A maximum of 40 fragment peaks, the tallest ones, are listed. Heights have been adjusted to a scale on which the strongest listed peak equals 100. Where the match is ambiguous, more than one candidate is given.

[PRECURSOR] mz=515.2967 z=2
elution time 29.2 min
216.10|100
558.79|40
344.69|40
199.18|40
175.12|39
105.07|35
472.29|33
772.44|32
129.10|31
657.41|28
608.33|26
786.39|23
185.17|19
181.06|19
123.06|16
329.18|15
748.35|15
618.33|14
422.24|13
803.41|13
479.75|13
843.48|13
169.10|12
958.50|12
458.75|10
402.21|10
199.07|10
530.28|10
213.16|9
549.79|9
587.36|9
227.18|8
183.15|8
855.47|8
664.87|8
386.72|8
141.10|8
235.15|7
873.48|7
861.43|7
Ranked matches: {"LIDEEVRR": "99%"}
Modifications: none; Molecular formula: C43H76N14O15; Precursor mass error: +16.9 ppm; Bond coverage: 4 of 7; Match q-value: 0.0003
Assignments:
| m/z | ion |
|---|---|
| 175.12 | y1 |
| 199.18 | a2 |
| 227.18 | b2 |
| 344.69 | y5++ |
| 402.21 | y6++ |
| 458.75 | y7++ |
| 786.39 | y6-NH3 |
| 803.41 | y6 |
| 855.47 | b7 |

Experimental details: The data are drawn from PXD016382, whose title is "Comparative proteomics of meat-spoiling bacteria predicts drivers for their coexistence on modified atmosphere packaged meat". Enzyme used for proteolysis: trypsin. Instrument used: Q Exactive HF-X. Fragmentation used: HCD.